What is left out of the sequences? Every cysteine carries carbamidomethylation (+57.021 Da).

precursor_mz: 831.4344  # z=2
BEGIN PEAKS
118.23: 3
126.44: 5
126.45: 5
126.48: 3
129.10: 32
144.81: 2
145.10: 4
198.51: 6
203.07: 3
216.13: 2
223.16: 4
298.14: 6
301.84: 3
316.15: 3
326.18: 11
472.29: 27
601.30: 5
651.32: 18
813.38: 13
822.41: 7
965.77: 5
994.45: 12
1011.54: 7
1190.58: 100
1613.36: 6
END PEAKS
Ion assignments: 651.32 (y5), 994.45 (y8 +VED), 1190.58 (y10 +PV), 472.29 (b5), 1011.54 (b10), 326.18 (b4-H2O), 822.41 (p-H2O 2+), 216.13 (int(SK))
Rank 1: KAGSKPVVEDYQGQR
Reliability: tentative, 60%
Also possible: -
Precursor neutral mass: 1660.854 Da

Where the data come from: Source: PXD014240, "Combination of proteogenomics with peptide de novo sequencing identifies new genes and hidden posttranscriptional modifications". The sample was prepared from Sordaria macrospora. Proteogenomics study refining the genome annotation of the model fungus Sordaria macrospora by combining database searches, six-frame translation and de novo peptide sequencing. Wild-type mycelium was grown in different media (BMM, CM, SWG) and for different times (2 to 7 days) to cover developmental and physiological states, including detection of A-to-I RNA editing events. Recorded for this sample: strain: R19027 (wild type); genotype: wild type; genome: PRJNA391581; material: mycelium; time: 7 days; medium: BMM liquid medium; method: trypsin digestion, pH 8. Proteins were cut into peptides with trypsin.